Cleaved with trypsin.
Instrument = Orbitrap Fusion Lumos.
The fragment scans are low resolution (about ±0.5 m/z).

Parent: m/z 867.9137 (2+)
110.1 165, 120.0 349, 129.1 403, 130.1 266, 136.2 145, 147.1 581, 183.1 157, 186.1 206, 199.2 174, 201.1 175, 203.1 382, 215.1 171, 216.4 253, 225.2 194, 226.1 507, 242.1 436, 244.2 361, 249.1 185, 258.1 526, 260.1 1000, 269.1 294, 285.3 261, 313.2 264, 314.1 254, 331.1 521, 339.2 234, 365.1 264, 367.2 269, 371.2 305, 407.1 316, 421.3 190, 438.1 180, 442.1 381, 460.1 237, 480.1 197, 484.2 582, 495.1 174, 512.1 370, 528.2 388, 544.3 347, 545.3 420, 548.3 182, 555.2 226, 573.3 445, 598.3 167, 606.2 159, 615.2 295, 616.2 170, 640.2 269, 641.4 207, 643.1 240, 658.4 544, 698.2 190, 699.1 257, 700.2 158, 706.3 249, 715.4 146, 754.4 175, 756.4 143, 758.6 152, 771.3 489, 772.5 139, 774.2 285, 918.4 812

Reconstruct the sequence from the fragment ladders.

The precursor appears at m/z 867.9137 with charge 2+; its neutral mass is 1733.813 Da.

y series read C-terminus first; origin at water plus a proton (19.018):
y1 147.1: +128.1 = K/Q
y3 407.1: +260.0 = a gap that may be E + M, or F + L/I, or L/I + M(+15.99), or P + Y (this step gives no order)
y4 544.3: +137.2 = H
y5 658.4: +114.1 = N
y6 771.3: +112.9 = L/I
y7 918.4: +147.1 = F
MH+ exceeds the last y ion by 816.4, corresponding to an unresolved gap

Start at 1.007 (a proton) and follow the b series from the N-terminus:
b2 203.1: +202.1 = a gap that may be A + M, or D + S, or T + T (this step gives no order)
b3 260.1: +57.0 = G
b4 331.1: +71.0 = A
b5 460.1: +129.0 = E
b6 573.3: +113.2 = L/I

The complement of y 918.4 lies 244.1 from b 573.3: a gap that may be D + E, or F + P, or L/I + M, or M(+15.99) + P (this step gives no order)

These singly charged ions give only part of the sequence: {202.1}GAEL{244.1}FLNH{260.0}(K/Q). L stands for leucine or isoleucine, which have the same mass.

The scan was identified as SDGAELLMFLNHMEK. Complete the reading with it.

Gap 202.1 -> SD (202.059)
Gap 244.1 -> LM (244.125)
Gap 260.0 -> ME (260.083)
Calculated mass 1733.812 Da; observed 1733.813 Da.

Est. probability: 99%
Peak annotations: {"immonium H": 110.1, "immonium F": 120.0, "y1-H2O": 129.1, "y1": 147.1, "b2": 203.1, "b3-H2O": 242.1, "b3": 260.1, "b4-H2O": 313.2, "b4": 331.1, "y3": 407.1, "b5-H2O": 442.1, "b5": 460.1, "y4": 544.3, "a6": 545.3, "b6-H2O": 555.2, "b6": 573.3, "y5": 658.4, "y6": 771.3, "y6 isotope": 772.5, "y7": 918.4}